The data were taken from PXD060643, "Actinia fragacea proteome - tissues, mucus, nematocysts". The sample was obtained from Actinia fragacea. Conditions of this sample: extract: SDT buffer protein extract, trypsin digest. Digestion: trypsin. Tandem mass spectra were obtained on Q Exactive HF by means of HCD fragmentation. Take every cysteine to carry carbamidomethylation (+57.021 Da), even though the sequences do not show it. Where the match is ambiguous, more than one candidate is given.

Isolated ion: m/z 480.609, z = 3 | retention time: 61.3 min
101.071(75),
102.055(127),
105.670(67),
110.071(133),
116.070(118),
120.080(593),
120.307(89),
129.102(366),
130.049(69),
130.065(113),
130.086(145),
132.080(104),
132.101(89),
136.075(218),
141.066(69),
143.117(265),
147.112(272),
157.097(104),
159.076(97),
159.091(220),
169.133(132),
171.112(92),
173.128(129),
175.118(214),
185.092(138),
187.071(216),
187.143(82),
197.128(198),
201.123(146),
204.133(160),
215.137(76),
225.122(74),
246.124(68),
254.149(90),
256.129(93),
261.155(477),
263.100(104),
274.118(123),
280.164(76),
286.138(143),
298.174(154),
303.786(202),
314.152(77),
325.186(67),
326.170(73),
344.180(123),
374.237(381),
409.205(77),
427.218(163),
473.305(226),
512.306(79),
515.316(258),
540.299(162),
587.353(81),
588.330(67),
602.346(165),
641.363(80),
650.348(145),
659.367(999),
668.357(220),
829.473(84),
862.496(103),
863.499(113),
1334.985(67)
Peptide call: PVTELAGIGEVLGGK (confident, 99%)
Modified residues: none | Molecular formula: C64H110N16O21 | Monoisotopic mass: 1438.8031 Da | Matched intensity: 60% | Backbone bonds with an ion: 13 of 14 | Measured neutral mass: 1438.805 Da | Residues the ladder does not order: P1-V2
What each peak is: y1 = 147.11, y2 = 204.13, y3 = 261.16, y4 = 374.24, y5 = 473.31, y6 = 602.35, y7 = 659.37, y9 = 829.47, b2 = 197.13, b3 = 298.17, b4 = 427.22, b5 = 540.30, b7 = 668.36, y1-H2O = 129.10, y1-NH3 = 130.09, y7-H2O = 641.36, b3-H2O = 280.16, b4-H2O = 409.21, b7-H2O = 650.35, a2 = 169.13, a5 = 512.31, internal GI-CO = 143.12, internal GE-CO = 159.08, internal GI = 171.11, internal VT-CO = 173.13, internal GE = 187.07, internal VT = 201.12, internal GEV = 286.14, internal TEL-H2O = 326.17, internal TEL = 344.18, immonium E = 102.06